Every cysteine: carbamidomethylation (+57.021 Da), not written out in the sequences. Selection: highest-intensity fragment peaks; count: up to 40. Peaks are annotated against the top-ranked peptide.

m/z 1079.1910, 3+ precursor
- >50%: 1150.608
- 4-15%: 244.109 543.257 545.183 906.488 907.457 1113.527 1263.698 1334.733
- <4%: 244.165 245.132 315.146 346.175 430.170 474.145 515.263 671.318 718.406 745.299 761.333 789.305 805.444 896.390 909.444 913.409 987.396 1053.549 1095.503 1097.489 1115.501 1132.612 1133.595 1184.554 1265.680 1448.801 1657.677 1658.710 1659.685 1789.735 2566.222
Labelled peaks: 244.165 (y2); 718.406 (y7); 805.444 (y8); 906.488 (y9); 1053.549 (y10); 1150.608 (y11); 1263.698 (y12); 1334.733 (y13); 244.109 (b2); 315.146 (b3); 430.170 (b4); 543.257 (b5); 671.318 (b6); 913.409 (b8); 1113.527 (b10); 1184.554 (b11); 1657.677 (b15); 1132.612 (y11-H2O); 1133.595 (y11-NH3); 896.390 (b8-NH3); 1095.503 (b10-H2O); 515.263 (a5); 245.132 (internal MI); 346.175 (internal PFT); 474.145 (internal NEDD)
Proposed peptides:
#1 GWADLQNQTVANEDDMIAIPFTSGTTSKPK [99%]
PTMs: none
Formula: C140H219N37O49S
Calculated monoisotopic mass: 3234.5503 Da
Mass error: +0.3 ppm
Backbone bonds with an ion: 17 of 29
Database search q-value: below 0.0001
Source protein: Rhodanese domain-containing protein (SMACR_02292, A0A8S8ZIZ9)
Residues: 188-217
Order not shown by the fragments: G1-W2, N7-Q8, T9-V10, N12-D15, M16-I17, G24-K28, P29-K30

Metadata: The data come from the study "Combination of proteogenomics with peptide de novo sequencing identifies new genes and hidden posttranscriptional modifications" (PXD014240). Taxonomy: Sordaria macrospora. Recorded for this sample: strain: R19027 (wild type); genotype: wild type; genome: PRJNA391581; material: mycelium; time: 7 days; medium: BMM liquid medium; method: trypsin digestion, pH 8. Digested with trypsin.